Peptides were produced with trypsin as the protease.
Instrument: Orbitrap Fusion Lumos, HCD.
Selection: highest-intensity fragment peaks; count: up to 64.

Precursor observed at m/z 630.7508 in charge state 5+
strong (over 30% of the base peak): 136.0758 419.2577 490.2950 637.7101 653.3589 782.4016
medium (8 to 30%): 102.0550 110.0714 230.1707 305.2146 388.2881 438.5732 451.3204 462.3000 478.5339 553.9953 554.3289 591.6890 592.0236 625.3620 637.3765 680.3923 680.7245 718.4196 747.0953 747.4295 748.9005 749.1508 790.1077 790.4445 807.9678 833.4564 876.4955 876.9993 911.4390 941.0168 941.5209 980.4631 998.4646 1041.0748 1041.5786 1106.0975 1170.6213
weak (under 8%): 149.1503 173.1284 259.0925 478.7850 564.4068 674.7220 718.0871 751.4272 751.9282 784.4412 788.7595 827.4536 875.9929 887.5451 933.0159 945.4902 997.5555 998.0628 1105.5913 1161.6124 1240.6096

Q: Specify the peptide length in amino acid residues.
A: Peptide length = 18 residues.

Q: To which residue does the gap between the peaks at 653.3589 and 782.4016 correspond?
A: Gap 129.0427: glutamate (E), residue mass 129.0426.

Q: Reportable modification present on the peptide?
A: Yes, this peptide carries a TMTpro tag on the N-terminus, a TMTpro tag on K14 and a TMTpro tag on K18.

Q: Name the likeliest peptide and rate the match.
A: (+304.21)-NAYEESLEHLETFK(+304.21)RENK(+304.21), confident

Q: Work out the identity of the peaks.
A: immonium E (102.0550), immonium H (110.0714), immonium Y (136.0758), EE internal (259.0925), intact tag (305.2146), b1+ (419.2577), y1+ (451.3204), a2+ (462.3000), b2+ (490.2950), y8+++ (553.9953), y8+++ isotope (554.3289), y9+++ (591.6890), y9+++ isotope (592.0236), a3+ (625.3620), y10+++ (637.3765), y10+++ isotope (637.7101), b3+ (653.3589), y11+++ (680.3923), y11+++ isotope (680.7245), y12+++ (718.0871), y12+++ isotope (718.4196), y13+++ (747.0953), b4+ (782.4016), y14+++ (790.1077), y14+++ isotope (790.4445), b5+ (911.4390), b6-H2O+ (980.4631), b8+ (1240.6096)

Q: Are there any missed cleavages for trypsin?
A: 2, C-terminal to K14 and R15.

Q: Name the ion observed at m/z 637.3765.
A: m/z 637.3765 is identified as y10+++, representing the last 10 residues (HLETFKRENK), charge 3+.

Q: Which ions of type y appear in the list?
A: y1, y8, y9, y10, y11, y12, y13 and y14.

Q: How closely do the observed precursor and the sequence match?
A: By calculation the m/z is 630.7468, which means an error of +6.4 ppm.